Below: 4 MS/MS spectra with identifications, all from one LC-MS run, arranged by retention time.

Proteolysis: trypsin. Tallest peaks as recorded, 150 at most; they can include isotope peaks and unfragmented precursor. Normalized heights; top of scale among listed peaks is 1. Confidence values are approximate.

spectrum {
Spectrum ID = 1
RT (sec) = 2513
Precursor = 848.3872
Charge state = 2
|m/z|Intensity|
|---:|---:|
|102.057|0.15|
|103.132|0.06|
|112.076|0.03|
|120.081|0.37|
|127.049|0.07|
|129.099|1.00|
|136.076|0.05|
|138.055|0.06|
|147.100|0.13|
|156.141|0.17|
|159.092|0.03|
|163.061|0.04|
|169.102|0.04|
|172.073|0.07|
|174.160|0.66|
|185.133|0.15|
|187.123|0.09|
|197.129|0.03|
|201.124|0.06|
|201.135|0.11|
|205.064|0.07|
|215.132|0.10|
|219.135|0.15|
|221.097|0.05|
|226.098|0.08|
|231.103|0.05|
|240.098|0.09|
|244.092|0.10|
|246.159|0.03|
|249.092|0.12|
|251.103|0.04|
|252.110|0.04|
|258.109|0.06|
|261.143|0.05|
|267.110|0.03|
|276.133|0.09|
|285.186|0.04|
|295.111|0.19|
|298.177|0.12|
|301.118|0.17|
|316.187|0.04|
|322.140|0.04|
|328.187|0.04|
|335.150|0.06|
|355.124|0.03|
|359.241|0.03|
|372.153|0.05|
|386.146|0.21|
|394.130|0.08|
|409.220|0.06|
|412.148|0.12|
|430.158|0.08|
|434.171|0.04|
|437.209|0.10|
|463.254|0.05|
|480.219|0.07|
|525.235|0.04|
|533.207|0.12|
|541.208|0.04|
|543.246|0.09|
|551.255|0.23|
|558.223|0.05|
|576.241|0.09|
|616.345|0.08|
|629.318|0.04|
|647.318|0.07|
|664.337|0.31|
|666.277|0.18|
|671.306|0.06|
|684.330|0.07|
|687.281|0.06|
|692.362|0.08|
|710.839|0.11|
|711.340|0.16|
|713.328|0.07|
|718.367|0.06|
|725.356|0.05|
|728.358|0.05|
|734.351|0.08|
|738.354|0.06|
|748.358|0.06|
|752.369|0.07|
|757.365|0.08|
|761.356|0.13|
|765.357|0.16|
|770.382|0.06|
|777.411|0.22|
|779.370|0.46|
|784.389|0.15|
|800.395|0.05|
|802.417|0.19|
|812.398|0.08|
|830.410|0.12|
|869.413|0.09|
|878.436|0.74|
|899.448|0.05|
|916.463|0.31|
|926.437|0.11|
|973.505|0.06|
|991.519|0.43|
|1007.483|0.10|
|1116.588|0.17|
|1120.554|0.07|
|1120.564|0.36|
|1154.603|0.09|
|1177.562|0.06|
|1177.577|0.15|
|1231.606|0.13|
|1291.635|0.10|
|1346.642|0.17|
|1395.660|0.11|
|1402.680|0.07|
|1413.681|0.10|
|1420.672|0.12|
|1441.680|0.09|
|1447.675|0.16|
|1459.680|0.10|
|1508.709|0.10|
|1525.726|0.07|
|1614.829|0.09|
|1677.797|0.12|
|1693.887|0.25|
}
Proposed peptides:
1. M[Oxidation]TTDDSINWQELAR (highly likely, 90%)
Modified residues: oxidation on M1
Formula: C70H110N20O27S
Matched intensity: 12%
Measured neutral mass: 1694.760 Da
Peak annotations: 102.057 [imm. E], 159.092 [imm. W], 221.097 [a2], 246.159 [y2], 249.092 [b2], 322.140 [a3], 359.241 [y3], 616.345 [y5], 802.417 [y6], 899.448 [y7-NH3], 916.463 [y7], 1116.588 [y9], 1231.606 [y10], 1346.642 [y11], 1447.675 [y12]

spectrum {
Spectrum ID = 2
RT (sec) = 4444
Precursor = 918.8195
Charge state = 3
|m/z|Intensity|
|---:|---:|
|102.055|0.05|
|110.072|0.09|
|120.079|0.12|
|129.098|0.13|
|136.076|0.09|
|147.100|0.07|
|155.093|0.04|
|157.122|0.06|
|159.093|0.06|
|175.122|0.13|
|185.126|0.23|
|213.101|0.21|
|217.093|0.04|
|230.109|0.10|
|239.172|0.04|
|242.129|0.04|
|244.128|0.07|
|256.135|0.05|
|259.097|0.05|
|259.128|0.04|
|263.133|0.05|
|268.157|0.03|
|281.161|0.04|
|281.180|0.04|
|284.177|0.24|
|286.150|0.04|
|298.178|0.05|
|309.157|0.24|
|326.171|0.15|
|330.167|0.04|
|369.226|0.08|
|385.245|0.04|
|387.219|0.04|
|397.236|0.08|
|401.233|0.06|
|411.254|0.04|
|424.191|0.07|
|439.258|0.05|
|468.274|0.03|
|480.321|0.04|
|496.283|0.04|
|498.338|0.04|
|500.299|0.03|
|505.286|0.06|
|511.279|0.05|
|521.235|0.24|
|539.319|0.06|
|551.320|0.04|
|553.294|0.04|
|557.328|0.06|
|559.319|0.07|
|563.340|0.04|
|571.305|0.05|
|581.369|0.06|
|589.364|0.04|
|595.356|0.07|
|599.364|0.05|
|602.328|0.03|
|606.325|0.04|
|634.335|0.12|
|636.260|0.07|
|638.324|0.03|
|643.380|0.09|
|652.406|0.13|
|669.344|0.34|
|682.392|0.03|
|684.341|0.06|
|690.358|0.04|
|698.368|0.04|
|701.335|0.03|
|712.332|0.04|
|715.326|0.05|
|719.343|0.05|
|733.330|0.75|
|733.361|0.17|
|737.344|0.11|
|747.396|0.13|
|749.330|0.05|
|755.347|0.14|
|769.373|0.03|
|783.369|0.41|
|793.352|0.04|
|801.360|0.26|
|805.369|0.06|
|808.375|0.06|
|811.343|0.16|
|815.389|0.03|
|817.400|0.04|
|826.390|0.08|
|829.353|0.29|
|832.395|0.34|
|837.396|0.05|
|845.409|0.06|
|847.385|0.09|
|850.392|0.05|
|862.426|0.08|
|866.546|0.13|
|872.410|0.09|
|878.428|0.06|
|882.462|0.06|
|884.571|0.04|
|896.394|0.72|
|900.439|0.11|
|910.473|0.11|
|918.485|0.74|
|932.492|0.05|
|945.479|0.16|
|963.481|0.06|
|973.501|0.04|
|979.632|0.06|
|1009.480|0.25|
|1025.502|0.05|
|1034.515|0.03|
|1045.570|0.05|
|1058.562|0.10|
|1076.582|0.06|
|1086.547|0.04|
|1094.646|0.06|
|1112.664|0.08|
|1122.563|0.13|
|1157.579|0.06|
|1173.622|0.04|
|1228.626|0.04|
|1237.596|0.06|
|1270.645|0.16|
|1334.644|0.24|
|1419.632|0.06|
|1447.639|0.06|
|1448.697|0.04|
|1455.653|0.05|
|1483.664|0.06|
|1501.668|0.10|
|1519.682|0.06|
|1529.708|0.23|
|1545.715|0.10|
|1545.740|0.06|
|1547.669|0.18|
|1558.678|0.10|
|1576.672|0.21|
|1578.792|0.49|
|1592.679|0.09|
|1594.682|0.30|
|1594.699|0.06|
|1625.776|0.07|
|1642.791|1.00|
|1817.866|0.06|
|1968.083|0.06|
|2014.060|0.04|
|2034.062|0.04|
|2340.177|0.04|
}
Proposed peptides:
1. LAVLTTALTLDPPNPDLIYPAM[Oxidation]QDR (highly likely, 90%)
Modified residues: oxidation on M22
Formula: C123H200N30O39S
Matched intensity: 38%
Measured neutral mass: 2753.437 Da
Peak annotations: 136.076 [imm. Y], 175.122 [y1], 185.126 [b2], 309.157 [PPN internal], 326.171 [LDP internal], 330.167 [TLD internal], 385.245 [AVLT internal], 439.258 [PDLI internal], 480.321 [b5-H2O], 521.235 [PPNPD internal], 581.369 [b6-H2O], 652.406 [b7-H2O], 715.326 [y6-H2O], 733.330 [y6], 832.395 [y7-CH4SO], 896.394 [y7], 945.479 [y8-CH4SO], 1009.480 [y8], 1034.515 [y18-NH3 2+], 1058.562 [y9-CH4SO], 1094.646 [b11-H2O], 1112.664 [b11], 1122.563 [y9], 1237.596 [y10], 1270.645 [y11-CH4SO], 1334.644 [y11], 1448.697 [y12], 1545.740 [y13], 1578.792 [y14-CH4SO], 1625.776 [y14-NH3], 1642.791 [y14], 2340.177 [y21-H2O]

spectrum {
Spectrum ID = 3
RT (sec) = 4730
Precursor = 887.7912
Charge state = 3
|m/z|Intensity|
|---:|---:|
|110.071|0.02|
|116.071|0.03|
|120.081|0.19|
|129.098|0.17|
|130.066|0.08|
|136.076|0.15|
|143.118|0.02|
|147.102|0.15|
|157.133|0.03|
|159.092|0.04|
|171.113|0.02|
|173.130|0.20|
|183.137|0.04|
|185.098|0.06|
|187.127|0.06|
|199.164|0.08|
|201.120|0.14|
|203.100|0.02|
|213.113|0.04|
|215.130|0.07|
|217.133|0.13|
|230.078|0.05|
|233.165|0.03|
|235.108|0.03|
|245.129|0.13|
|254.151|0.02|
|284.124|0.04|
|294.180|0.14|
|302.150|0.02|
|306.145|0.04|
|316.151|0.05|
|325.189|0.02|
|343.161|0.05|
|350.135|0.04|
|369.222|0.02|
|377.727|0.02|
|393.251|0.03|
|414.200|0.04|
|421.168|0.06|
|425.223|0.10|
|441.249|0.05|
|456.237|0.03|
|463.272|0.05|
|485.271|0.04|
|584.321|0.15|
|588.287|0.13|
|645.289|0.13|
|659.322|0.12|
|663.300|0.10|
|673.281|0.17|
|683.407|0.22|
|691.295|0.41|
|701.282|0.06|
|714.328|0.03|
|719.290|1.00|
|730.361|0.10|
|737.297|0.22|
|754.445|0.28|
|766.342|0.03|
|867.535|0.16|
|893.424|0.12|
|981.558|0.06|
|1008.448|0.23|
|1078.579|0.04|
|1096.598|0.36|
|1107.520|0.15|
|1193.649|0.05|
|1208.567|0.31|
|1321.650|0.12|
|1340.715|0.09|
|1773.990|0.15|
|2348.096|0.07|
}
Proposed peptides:
1. KNIEVVAINDPFITVDYAAYMFK (almost certain, 99%)
Modified residues: none
Formula: C125H189N27O35S
Matched intensity: 48%
Measured neutral mass: 2660.352 Da
Peak annotations: 120.081 [imm. F], 136.076 [imm. Y], 143.118 [VA-CO internal], 171.113 [VA internal], 213.113 [y3 2+], 217.133 [PF-CO internal], 230.078 [ND internal], 235.108 [YA internal], 245.129 [PF internal], 294.180 [y2], 306.145 [YAA internal], 316.151 [TVD internal], 343.161 [IND internal], 350.135 [DYA internal], 377.727 [b7 2+], 414.200 [AIND internal], 425.223 [y3], 485.271 [b4], 588.287 [y4], 659.322 [y5], 683.407 [b6], 730.361 [y6], 754.445 [b7], 867.535 [b8], 893.424 [y7], 981.558 [b9], 1008.448 [y8], 1078.579 [b10-H2O], 1096.598 [b10], 1107.520 [y9], 1193.649 [b11], 1208.567 [y10], 1321.650 [y11], 1340.715 [b12]

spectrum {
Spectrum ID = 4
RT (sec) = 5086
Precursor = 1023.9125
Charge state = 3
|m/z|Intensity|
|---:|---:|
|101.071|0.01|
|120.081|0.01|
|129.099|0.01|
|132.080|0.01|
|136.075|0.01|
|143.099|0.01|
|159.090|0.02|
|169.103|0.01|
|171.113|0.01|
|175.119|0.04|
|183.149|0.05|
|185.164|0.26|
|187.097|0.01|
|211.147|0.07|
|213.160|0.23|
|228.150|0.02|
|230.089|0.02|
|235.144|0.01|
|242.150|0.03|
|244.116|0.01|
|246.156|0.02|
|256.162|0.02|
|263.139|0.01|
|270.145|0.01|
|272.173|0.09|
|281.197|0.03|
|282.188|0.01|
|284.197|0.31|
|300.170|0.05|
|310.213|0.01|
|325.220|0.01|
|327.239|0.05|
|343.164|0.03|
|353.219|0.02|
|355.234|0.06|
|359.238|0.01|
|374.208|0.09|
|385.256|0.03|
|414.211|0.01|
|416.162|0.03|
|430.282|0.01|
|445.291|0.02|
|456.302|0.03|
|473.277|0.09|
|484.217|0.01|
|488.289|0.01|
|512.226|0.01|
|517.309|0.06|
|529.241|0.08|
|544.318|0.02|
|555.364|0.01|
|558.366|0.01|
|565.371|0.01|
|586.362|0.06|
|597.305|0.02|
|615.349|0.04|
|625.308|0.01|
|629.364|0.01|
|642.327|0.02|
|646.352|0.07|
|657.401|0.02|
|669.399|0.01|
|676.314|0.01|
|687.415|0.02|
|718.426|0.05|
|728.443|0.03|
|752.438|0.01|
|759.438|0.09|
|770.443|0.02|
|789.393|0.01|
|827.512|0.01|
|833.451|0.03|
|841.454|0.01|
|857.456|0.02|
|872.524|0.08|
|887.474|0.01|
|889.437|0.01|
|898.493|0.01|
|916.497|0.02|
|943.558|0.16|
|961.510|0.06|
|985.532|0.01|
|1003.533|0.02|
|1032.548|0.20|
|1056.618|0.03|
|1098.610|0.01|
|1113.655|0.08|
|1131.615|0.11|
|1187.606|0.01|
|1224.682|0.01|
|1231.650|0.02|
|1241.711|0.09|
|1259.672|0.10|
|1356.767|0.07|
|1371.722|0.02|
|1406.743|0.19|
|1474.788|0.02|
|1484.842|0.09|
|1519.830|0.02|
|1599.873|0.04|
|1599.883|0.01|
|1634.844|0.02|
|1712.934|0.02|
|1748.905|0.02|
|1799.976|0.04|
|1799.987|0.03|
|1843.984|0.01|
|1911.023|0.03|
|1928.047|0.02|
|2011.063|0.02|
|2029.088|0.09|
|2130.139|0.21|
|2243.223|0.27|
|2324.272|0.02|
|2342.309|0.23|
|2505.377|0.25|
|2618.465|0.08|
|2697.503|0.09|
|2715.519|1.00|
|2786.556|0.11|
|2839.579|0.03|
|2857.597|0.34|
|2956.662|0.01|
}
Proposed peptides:
1. LVAAPLYVITTQSLDKDQGIALLESAIAR (almost certain, 99%)
Modified residues: none
Formula: C138H233N35O43
Matched intensity: 71%
Measured neutral mass: 3068.716 Da
Peak annotations: 101.071 [imm. Q], 136.075 [imm. Y], 171.113 [VA internal], 175.119 [y1], 185.164 [a2], 213.160 [b2], 235.144 [YV-CO internal], 242.150 [VAA internal], 246.156 [y2], 263.139 [YV internal], 284.197 [b3], 327.239 [a4], 353.219 [AAPL internal], 355.234 [b4], 359.238 [y3], 374.208 [PLY internal], 430.282 [y4], 473.277 [PLYV internal], 517.309 [y5], 565.371 [b6], 586.362 [PLYVI internal], 646.352 [y6], 728.443 [b7], 759.438 [y7], 827.512 [b8], 872.524 [y8], 943.558 [y9], 1113.655 [y11], 1224.682 [y12-NH3], 1241.711 [y12], 1356.767 [y13], 1484.842 [y14], 1599.873 [y15], 1712.934 [y16], 1799.987 [y17], 1911.023 [y18-NH3], 1928.047 [y18], 2011.063 [y19-H2O], 2029.088 [y19], 2130.139 [y20], 2243.223 [y21], 2324.272 [y22-H2O], 2342.309 [y22], 2505.377 [y23], 2618.465 [y24], 2697.503 [y25-H2O], 2715.519 [y25], 2786.556 [y26], 2839.579 [y27-H2O], 2857.597 [y27], 2956.662 [y28]
Looks chimeric with: LWNDIFQVAQDYVALPR (2+, m/z 1024.53): 272.173 [y2], 300.170 [b2], 385.256 [y3], 414.211 [b3], 529.241 [b4], 555.364 [y5], 642.327 [b5], 718.426 [y6], 789.393 [b6], 833.451 [y7], 961.510 [y8], 1032.548 [y9], 1131.615 [y10], 1259.672 [y11], 1406.743 [y12], 1519.830 [y13], 1748.905 [y15]